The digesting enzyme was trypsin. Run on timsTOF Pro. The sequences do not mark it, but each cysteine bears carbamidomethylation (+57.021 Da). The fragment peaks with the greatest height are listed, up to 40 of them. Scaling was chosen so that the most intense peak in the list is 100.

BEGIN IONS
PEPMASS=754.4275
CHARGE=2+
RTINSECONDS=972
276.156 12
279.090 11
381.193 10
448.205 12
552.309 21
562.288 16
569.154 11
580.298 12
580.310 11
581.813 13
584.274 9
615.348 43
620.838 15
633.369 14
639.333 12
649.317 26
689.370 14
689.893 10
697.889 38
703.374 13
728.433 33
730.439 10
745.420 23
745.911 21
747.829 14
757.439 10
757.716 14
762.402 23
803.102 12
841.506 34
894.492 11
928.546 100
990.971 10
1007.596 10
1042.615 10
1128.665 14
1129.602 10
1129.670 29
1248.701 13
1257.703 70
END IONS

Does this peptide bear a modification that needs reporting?
Modifications to report: none.

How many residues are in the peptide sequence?
Length: 13 residues.

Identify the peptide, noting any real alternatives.
IHESLSLLRPQSK, probability 98%

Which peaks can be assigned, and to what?
928.546 y8, 1257.703 y11, 615.348 y5, 697.889 y12++, 841.506 y7, 728.433 y6, 649.317 b6-H2O, 745.420 precursor-H2O++, 762.402 b7-H2O, 552.309 a5, 745.911 precursor-NH3++, 562.288 b5-H2O, 620.838 y11-NH3++, 689.370 y12-NH3++, 1128.665 y10, 580.310 b5, 1129.602 b10-NH3

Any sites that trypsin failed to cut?
Zero missed sites.